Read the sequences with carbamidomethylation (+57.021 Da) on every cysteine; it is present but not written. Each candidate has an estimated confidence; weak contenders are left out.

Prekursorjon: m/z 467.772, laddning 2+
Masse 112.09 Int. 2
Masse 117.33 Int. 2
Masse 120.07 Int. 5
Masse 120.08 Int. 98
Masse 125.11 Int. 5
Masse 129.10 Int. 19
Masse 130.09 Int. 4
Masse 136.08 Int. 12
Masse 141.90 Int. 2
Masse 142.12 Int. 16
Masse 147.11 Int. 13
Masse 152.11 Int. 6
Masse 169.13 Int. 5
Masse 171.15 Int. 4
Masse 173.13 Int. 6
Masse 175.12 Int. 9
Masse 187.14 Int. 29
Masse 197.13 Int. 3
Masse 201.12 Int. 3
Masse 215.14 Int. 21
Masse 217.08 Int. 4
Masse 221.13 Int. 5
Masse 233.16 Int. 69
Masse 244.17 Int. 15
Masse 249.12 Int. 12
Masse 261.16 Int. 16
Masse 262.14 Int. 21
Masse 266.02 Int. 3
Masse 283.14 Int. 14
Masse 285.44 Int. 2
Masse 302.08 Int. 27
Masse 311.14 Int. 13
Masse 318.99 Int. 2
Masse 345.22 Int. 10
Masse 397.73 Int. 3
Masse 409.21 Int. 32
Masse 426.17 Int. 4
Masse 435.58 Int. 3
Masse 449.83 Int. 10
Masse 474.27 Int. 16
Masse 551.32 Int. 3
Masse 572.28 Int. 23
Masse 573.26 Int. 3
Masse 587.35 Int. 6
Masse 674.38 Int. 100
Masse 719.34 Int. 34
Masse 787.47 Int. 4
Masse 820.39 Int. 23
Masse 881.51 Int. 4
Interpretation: FLSIEGIR
Probability: 99%
Calculated monoisotopic mass: 933.5284 Da; Share of listed intensity explained: 45%; Bonds covered: 6 of 7; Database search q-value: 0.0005; Observed mass: 933.529 Da; Order not fixed by the main ion series: G6-I7
Peak annotations:
- 175.12: y1
- 345.22: y3
- 474.27: y4
- 587.35: y5
- 674.38: y6
- 787.47: y7
- 261.16: b2
- 233.16: a2
- 173.13: int LS-CO
- 201.12: int LS
- 112.09: Imm-R-NH3
- 120.08: Imm-F

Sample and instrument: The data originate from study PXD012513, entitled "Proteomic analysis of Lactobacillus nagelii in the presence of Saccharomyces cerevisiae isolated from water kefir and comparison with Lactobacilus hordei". Cultures TCA-precipitated, acetone washed, urea lysis with glass-bead disruption, DTT reduction, chloroacetamide alkylation, trypsin digestion, C18 desalting; nanoLC C18 120 min gradient on Q Exactive HF, data-dependent HCD, label-free. Sample details: organism: Liquorilactobacillus hordei; strain: TMW 1.1822; material: whole culture cells; treatment: none (single culture); time: 10 hour; medium: water kefir medium. Protein digestion was performed with trypsin. Precursors were fragmented using HCD; instrument: Q Exactive HF.